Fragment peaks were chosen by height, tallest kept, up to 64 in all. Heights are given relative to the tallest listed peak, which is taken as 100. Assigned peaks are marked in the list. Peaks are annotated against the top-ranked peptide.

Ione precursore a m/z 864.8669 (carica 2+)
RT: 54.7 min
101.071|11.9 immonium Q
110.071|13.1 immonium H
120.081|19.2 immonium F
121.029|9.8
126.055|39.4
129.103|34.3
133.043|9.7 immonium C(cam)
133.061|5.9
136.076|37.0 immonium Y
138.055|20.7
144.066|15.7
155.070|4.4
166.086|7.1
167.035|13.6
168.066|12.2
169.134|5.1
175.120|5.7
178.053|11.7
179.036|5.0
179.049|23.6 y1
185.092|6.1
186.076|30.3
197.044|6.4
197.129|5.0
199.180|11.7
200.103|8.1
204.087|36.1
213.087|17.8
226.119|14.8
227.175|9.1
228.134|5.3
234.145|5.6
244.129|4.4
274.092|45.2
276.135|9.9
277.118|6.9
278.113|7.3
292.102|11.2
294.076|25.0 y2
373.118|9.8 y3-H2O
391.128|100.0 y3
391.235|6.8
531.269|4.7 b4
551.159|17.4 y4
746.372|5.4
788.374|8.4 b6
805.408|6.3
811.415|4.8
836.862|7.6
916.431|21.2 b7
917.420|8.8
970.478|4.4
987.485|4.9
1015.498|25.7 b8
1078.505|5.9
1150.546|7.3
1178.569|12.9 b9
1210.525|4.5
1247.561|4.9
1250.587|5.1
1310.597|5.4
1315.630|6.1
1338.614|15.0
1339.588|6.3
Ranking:
1. FVFHQEQVYC[Carbamidomethyl]PDC[Carbamidomethyl]: 99%
Modified residues: carbamidomethylation on C10 and carbamidomethylation on C13
Chemical formula: C77H105N19O23S2
Calculated monoisotopic mass: 1727.7072 Da
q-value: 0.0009
Observed mass: 1727.719 Da

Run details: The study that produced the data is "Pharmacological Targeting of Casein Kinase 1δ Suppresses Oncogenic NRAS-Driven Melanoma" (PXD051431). The origin of the sample is Homo sapiens. Protease: trypsin. Spectra were recorded on Q Exactive using HCD fragmentation.